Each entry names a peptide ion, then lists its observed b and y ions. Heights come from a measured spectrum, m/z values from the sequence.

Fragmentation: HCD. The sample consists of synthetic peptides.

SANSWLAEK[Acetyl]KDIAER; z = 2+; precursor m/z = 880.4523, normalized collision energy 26
159.0764 2 b2
175.1190 12 y1
273.1194 4 b3
304.1616 6 y2
360.1514 16 b4
375.1987 14 y3
488.2827 29 y4
546.2307 11 b5
551.2986 2 y9 2+
603.3097 23 y5
607.8406 11 y10 2+
659.3148 9 b6
700.8802 23 y11 2+
730.3519 2 b7
731.4046 20 y6
744.3963 21 y12 2+
801.4177 35 y13 2+
836.9363 7 y14 2+
901.5101 33 y7
1029.5000 3 b9
1030.5527 38 y8
1101.5898 100 y9
1214.6740 56 y10
1272.6219 17 b11
1385.7059 9 b12
1400.7533 16 y11
1456.7430 2 b13
1487.7853 3 y12
1585.7856 3 b14

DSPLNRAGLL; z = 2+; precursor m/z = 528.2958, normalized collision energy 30
132.1019 8 y1
203.0663 8 b2
245.1860 3 y2
300.1190 1 b3
406.2065 1 b8 2+
427.2664 100 y8 2+
462.7485 2 b9 2+
470.7823 3 y9 2+
529.3456 4 y5
643.3886 24 y6
683.3471 2 b6
754.3842 1 b7
756.4727 14 y7
811.4057 5 b8
853.5254 22 y8
924.4897 4 b9

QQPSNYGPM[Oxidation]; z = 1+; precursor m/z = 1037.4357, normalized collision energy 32
166.0532 8 y1
257.1244 17 b2
263.1060 100 y2
320.1275 67 y3
354.1772 4 b3
483.1908 31 y4
597.2337 7 y5
684.2657 6 y6
718.3155 9 b6
775.3369 5 b7
781.3185 68 y7

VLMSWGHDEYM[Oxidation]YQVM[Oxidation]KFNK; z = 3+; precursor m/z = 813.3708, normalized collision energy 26
147.1128 11 y1
213.1598 84 b2
261.1557 13 y2
344.2002 11 b3
391.7151 4 y6 2+
408.2242 7 y3
431.2323 7 b4
455.7444 4 y7 2+
536.3191 9 y4
537.2761 9 y8 2+
609.7661 4 b10 2+
683.3545 11 y5
782.4229 20 y6
814.3602 56 y12 2+
828.8447 5 b13 2+
882.8896 16 y13 2+
910.4815 11 y7
911.4004 49 y14 2+
1004.4400 24 y15 2+
1015.9441 25 b16 2+
1047.9561 60 y16 2+
1055.4615 4 b9
1073.5448 16 y8
1089.4783 4 b17 2+
1113.4763 100 y17 2+
1146.4998 9 b18 2+
1170.0183 7 y18 2+
1218.5248 9 b10
1365.5602 9 b11

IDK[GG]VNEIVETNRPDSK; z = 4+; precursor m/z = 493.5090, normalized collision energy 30
147.1128 11 y1
229.1183 15 b2
234.1448 47 y2
285.6659 1 b4 2+
349.1718 2 y3
386.8753 2 y10 3+
407.2087 7 b6 2+
409.2118 13 y7 2+
446.2245 5 y4
471.2562 7 b3
473.7331 36 y8 2+
523.2673 100 y9 2+
570.3246 7 b4
579.8093 29 y10 2+
581.6392 3 y14 3+
602.3256 3 y5
619.9816 3 y15 3+
644.3306 9 y11 2+
684.3675 8 b5
685.3515 2 b11 2+
701.3521 15 y12 2+
716.3686 6 y6
750.8863 9 y13 2+
813.4101 31 b6
817.4163 26 y7
926.4942 6 b7
946.4589 18 y8
1045.5272 7 y9

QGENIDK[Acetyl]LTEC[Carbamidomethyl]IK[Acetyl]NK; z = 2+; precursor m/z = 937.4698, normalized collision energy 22
147.1128 8 y1
261.1557 33 y2
315.1299 7 b3
431.2613 33 y3
542.2569 10 b5
657.2839 32 b6
704.3760 42 y5
827.3893 12 b7
833.4186 35 y6
934.4662 100 y7
940.4734 24 b8
1047.5503 49 y8
1170.5637 9 b10
1217.6559 32 y9
1332.6827 67 y10
1445.7668 9 y11
1559.8098 12 y12
1613.7839 9 b13

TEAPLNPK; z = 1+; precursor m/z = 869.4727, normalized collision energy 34
147.1128 12 y1
231.0975 25 b2
244.1656 58 y2
302.1347 36 b3
358.2085 51 y3
399.1874 22 b4
512.2715 23 b5
568.3453 100 y5
626.3144 28 b6
639.3824 36 y6

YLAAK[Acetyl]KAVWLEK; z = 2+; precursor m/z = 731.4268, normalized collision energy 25
147.1128 18 y1
276.1554 22 y2
277.1547 25 b2
348.1918 16 b3
389.2395 15 y3
522.3160 3 y8 2+
557.8346 21 y9 2+
575.3188 22 y4
589.3344 14 b5
593.3531 100 y10 2+
593.8528 18 b10 2+
649.8952 15 y11 2+
658.3741 3 b11 2+
674.3872 10 y5
717.4294 4 b6
745.4243 22 y6
788.4665 10 b7
873.5193 32 y7
887.5349 26 b8
1043.6248 19 y8
1073.6143 13 b9
1114.6619 26 y9
1185.6990 34 y10
1186.6982 22 b10
1315.7408 16 b11

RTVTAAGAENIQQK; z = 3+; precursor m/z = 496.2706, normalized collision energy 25
147.1128 14 y1
275.1714 16 y2
300.6768 23 b6 2+
315.6821 4 y5 2+
329.1876 24 b7 2+
357.2245 4 b3
364.7061 16 b8 2+
380.2034 9 y6 2+
403.2299 28 y3
415.7220 11 y7 2+
429.2274 9 b9 2+
444.2327 10 y8 2+
458.2722 11 b4
479.7513 7 y9 2+
486.2489 6 b10 2+
516.3140 22 y4
529.3093 84 b5
542.7909 10 b11 2+
600.3464 56 b6
630.3569 60 y5
657.3679 100 b7
670.8495 4 b13 2+
728.4050 48 b8
759.3995 63 y6
830.4366 13 y7
857.4476 15 b9
887.4581 35 y8
958.4952 5 y9
971.4905 19 b10
1084.5746 5 b11

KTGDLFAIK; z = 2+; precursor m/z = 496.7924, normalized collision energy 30
147.1128 41 y1
230.1499 4 b2
260.1969 15 y2
331.2340 14 y3
402.1983 6 b4
478.3024 8 y4
515.2824 5 b5
591.3865 16 y5
662.3508 9 b6
706.4134 4 y6
733.3879 33 b7
763.4349 52 y7
846.4720 27 b8
864.4825 100 y8

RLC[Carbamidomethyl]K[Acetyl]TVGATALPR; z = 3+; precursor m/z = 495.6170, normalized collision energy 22
272.1717 9 y2
279.1739 13 y5 2+
300.6679 7 b4 2+
314.6925 2 y6 2+
343.2032 2 y7 2+
351.1918 33 b5 2+
385.2558 26 y3
392.7374 2 y8 2+
400.7260 3 b6 2+
429.2367 21 b7 2+
456.2929 30 y4
464.7553 16 b8 2+
515.2791 14 b9 2+
557.3406 35 y5
600.3286 9 b4
628.3777 18 y6
685.3992 100 y7
701.3763 34 b5
784.4676 11 y8
800.4447 24 b6
857.4662 12 b7
928.5033 8 b8

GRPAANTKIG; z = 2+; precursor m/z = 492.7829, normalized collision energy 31
189.1234 19 y2
214.1299 17 b2
284.1535 2 b6 2+
317.2183 7 y3
334.6774 6 b7 2+
382.2197 4 b4
386.2216 4 y8 2+
398.7249 17 b8 2+
453.2568 11 b5
455.2669 100 b9 2+
567.2997 38 b6
668.3475 80 b7
771.4359 9 y8
796.4424 48 b8

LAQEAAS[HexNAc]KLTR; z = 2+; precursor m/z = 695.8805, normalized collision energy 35
175.1190 61 y1
185.1284 14 b2
313.1870 26 b3
807.4570 56 y5
878.4942 73 y6
949.5313 73 y7
1078.5739 100 y8

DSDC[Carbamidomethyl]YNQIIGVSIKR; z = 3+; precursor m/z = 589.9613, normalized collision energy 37
175.1190 23 y1
203.0663 15 b2
252.1686 2 y4 2+
303.2139 8 y2
318.0932 6 b3
330.2136 7 y6 2+
386.7556 6 y7 2+
416.2980 2 y3
478.1238 4 b4
503.3300 27 y4
507.3269 2 y9 2+
564.3484 2 y10 2+
602.3984 10 y5
641.1872 2 b5
659.4199 100 y6
755.2301 4 b6
772.5040 92 y7
883.2887 7 b7
885.5880 30 y8
1013.6466 8 y9
1127.6896 7 y10